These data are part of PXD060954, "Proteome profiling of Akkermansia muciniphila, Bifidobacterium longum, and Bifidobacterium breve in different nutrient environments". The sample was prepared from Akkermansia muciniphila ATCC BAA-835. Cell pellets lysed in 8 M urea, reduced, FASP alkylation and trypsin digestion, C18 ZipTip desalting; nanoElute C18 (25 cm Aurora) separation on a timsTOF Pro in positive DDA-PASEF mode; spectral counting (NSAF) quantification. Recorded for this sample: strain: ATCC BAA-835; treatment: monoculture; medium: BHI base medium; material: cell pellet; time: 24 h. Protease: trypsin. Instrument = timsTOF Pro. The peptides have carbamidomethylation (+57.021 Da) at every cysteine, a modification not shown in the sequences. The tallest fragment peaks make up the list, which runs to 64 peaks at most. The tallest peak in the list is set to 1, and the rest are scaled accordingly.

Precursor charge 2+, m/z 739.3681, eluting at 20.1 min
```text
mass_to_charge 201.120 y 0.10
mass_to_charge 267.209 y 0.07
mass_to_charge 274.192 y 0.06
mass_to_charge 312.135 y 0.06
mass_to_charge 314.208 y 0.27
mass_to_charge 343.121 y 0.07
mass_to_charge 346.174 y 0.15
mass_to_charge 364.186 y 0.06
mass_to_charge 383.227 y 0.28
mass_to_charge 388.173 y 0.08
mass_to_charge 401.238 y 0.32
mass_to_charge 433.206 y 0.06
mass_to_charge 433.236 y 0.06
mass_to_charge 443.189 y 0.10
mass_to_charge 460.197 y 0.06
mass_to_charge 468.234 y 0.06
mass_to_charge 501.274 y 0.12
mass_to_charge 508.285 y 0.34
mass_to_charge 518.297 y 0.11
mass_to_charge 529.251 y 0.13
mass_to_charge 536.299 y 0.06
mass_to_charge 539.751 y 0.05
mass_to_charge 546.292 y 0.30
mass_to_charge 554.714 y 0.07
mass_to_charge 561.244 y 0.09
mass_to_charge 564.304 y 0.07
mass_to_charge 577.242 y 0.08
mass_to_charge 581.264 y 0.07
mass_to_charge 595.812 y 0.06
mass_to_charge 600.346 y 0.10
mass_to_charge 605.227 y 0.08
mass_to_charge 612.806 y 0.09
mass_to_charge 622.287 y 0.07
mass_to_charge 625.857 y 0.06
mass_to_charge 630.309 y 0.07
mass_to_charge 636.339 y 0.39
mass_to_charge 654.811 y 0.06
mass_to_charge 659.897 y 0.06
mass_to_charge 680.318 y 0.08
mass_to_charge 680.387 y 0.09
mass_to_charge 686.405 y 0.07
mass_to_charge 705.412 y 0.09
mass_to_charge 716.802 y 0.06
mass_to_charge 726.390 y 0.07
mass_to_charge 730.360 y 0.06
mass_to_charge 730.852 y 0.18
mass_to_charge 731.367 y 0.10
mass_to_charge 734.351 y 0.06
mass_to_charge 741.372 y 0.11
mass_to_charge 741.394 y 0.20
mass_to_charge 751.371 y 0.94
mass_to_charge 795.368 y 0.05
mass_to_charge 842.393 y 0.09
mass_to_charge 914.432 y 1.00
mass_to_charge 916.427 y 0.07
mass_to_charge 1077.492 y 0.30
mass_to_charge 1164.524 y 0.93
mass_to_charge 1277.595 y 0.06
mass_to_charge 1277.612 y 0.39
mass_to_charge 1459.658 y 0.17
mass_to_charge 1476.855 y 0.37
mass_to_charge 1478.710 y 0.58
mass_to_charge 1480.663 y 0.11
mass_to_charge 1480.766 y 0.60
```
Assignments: y2 +VR at 274.192, y4 +SF at 508.285, y5 +Q at 636.339, y6 +D at 751.371, y7 +Y at 914.432, y8 +Y at 1077.492, y9 +S at 1164.524, y10 +I at 1277.612, b2 +SL at 201.120, b3 +I at 314.208, b4 +S at 401.238, b5 +Y at 564.304, b7 +YD at 842.393, y6-NH3 at 734.351, y10-H2O++ at 630.309, b4-H2O at 383.227, b5-H2O at 546.292, precursor-H2O++ at 730.360, precursor-NH3++ at 730.852, internal-ISY-H2O at 346.174, internal-ISY at 364.186
Leading candidate: SLISYYDQSFVR
How sure: 0.99
Chemical formula: C68H100N16O21; Calculated mass: 1476.7249 Da; Precursor error: -2.2 ppm; Organism: Akkermansia muciniphila; Measured neutral mass: 1476.722 Da